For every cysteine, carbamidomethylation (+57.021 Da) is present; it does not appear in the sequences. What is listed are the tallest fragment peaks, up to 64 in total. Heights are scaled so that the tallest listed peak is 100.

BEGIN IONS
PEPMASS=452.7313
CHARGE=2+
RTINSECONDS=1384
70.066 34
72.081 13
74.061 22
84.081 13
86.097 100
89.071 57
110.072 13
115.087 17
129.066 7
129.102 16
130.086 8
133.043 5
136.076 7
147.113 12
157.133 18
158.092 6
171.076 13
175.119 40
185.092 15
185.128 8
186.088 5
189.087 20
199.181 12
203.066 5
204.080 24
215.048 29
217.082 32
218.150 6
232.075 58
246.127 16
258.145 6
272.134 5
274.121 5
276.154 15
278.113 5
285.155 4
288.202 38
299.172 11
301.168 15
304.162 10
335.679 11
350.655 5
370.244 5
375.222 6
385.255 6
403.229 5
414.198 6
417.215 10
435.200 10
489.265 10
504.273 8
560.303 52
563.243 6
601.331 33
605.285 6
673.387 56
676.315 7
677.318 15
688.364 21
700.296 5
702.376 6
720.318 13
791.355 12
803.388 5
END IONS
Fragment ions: Imm-L/I at 86.097, b2 at 232.075, y6 at 673.387, y5 at 560.303, a2 at 204.080, y1-H2O at 129.102, y2 at 276.154, Imm-V at 72.081, Imm-K-NH3 at 84.081, y1 at 147.113, internal IAN at 299.172, y4 at 489.265, y7^2+ at 417.215, y1-NH3 at 130.086, internal ANVE at 414.198, y2-H2O at 258.145, y3 at 375.222, Imm-C(cam) at 133.043, internal ANV at 285.155
Plausible peptides:
#1 ACIANVEK 99%
Mods: only the fixed ones
Precursor error: -0.4 ppm
Explained intensity: 40%
Order taken from the database: none

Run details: Sample organism: Methylocystis hydrogenophila. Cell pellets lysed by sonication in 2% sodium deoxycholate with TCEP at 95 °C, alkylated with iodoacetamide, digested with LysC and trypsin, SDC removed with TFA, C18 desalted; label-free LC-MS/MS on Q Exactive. Conditions of this sample: strain: SC2; material: cells. Enzyme: trypsin. Note that the instrument was Q Exactive.